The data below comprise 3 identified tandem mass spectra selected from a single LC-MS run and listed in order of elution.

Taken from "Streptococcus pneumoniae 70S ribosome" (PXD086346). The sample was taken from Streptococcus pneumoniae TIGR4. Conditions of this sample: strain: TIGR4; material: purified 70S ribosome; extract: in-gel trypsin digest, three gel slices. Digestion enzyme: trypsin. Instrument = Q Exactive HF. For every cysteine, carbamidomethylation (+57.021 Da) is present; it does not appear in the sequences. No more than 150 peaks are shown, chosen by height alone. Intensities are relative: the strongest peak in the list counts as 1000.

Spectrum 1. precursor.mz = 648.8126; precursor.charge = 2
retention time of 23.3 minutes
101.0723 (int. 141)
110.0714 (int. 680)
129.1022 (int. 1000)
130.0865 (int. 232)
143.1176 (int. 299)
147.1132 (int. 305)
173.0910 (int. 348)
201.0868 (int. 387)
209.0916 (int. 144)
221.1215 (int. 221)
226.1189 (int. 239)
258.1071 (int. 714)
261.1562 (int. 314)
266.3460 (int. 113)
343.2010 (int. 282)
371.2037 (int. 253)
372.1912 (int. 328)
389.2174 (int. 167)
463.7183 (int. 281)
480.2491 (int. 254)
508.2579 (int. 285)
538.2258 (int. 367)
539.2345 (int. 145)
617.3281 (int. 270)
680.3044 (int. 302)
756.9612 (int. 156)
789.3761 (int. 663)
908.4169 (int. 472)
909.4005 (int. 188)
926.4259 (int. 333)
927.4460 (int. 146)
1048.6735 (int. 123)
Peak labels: 147.1132 (y1); 261.1562 (y2); 389.2174 (y3); 617.3281 (y5); 789.3761 (y7); 926.4259 (y8); 463.7183 (y8^2); 201.0868 (b2); 258.1071 (b3); 508.2579 (b5); 680.3044 (b7); 908.4169 (b9); 129.1022 (y1-H2O); 130.0865 (y1-NH3); 371.2037 (y3-H2O); 372.1912 (y3-NH3); 909.4005 (y8-NH3); 173.0910 (a2); 101.0723 (immonium Q); 110.0714 (immonium H)
Interpretation: AEGIHGDLDQNK
Chance of being right: 0.99
Next best: none found
Formula: C53H85N17O21 | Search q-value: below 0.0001 | Residues whose order the peaks leave open: A1-E2, G6-D7, L8-D9

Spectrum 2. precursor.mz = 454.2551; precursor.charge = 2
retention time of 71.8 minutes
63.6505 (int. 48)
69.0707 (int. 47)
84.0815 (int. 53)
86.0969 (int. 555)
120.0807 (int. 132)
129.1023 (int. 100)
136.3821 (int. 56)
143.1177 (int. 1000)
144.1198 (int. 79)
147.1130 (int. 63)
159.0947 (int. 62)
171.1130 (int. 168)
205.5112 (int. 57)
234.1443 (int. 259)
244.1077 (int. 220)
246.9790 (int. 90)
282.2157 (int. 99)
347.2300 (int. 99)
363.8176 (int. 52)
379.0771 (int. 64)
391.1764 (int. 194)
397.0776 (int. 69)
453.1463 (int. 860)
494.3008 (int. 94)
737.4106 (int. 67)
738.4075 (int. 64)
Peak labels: 147.1130 (y1); 234.1443 (y2); 347.2300 (y3); 494.3008 (y4); 737.4106 (y6); 171.1130 (b2); 129.1023 (y1-H2O); 143.1177 (a2); 244.1077 (internal GW); 391.1764 (internal GWF); 84.0815 (immonium K-NH3); 86.0969 (immonium L/I); 120.0807 (immonium F); 159.0947 (immonium W); 144.1198 (a2 isotope); 738.4075 (y6 isotope)
Interpretation: GLGWFISK
Chance of being right: 0.99
Next best: none found
Formula: C45H66N10O10 | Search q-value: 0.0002 | Residues whose order the peaks leave open: G1-L2, G3-W4

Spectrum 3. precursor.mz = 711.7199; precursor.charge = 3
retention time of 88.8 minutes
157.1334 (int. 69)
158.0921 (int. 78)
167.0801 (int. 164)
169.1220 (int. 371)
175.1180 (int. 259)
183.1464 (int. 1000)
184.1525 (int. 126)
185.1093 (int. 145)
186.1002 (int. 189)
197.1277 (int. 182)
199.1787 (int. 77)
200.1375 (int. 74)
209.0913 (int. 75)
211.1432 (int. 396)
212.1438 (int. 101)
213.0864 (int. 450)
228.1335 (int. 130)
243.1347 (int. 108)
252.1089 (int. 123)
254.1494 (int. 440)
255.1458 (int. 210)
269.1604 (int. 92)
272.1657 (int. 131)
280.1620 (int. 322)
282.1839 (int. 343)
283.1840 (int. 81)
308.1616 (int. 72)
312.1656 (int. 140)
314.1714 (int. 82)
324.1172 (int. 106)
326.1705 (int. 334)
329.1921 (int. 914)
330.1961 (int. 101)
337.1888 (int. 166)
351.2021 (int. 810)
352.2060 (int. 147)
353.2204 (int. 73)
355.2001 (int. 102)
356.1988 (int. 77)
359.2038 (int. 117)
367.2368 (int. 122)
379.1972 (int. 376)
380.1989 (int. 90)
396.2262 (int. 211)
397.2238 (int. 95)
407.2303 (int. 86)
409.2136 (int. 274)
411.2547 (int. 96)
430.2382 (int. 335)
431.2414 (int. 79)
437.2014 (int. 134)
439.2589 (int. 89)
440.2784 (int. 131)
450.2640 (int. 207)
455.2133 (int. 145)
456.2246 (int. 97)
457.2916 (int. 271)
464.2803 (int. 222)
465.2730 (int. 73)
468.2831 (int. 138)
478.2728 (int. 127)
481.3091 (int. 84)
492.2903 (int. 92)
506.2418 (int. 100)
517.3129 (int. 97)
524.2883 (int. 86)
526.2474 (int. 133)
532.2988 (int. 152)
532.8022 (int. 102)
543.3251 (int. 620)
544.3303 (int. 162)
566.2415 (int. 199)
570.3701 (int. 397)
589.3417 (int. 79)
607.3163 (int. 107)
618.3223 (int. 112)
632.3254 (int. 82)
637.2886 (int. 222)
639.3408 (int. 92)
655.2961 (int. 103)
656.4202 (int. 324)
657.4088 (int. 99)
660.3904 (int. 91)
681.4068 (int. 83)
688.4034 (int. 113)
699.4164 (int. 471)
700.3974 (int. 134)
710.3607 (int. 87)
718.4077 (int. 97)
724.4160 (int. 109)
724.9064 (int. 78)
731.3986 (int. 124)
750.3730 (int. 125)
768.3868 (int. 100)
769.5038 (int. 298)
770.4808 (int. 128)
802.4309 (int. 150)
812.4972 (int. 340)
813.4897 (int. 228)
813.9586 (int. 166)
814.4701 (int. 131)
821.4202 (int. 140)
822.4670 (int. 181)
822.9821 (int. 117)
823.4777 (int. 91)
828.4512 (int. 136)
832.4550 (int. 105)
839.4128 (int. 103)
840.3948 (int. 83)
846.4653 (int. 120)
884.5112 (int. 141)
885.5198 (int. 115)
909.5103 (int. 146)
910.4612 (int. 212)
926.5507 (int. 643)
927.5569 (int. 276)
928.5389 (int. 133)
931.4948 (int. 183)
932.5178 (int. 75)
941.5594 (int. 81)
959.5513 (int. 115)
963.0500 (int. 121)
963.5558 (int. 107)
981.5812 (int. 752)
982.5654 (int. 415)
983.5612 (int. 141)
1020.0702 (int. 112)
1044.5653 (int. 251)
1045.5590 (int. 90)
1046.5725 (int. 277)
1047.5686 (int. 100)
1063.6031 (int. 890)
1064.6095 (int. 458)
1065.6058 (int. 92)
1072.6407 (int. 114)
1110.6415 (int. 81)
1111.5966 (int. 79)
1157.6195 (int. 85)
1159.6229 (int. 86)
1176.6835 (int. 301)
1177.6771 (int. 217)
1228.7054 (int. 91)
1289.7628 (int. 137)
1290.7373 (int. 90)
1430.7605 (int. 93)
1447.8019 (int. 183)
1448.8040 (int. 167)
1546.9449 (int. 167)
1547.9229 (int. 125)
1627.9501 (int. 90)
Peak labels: 175.1180 (y1); 359.2038 (y3); 430.2382 (y4); 543.3251 (y5); 272.1657 (y5^2); 656.4202 (y6); 769.5038 (y7); 884.5112 (y8); 981.5812 (y9); 455.2133 (b4); 655.2961 (b6); 768.3868 (b7); 839.4128 (b8); 910.4612 (b9); 158.0921 (y1-NH3); 255.1458 (y2-NH3); 209.0913 (b2-H2O); 324.1172 (b3-H2O); 437.2014 (b4-H2O); 566.2415 (b5-H2O); 637.2886 (b6-H2O); 750.3730 (b7-H2O); 821.4202 (b8-H2O); 314.1714 (internal LEA); 326.1705 (internal PDL); 526.2474 (internal PDLEA); 431.2414 (y4 isotope); 544.3303 (y5 isotope); 885.5198 (y8 isotope)
Interpretation: EPDLEAIAALEPDLIIASPR
Chance of being right: 0.99
Next best: none found
Formula: C95H157N23O32 | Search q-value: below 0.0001 | Residues whose order the peaks leave open: E1-L4, E5-A6, L10-E11, S18-P19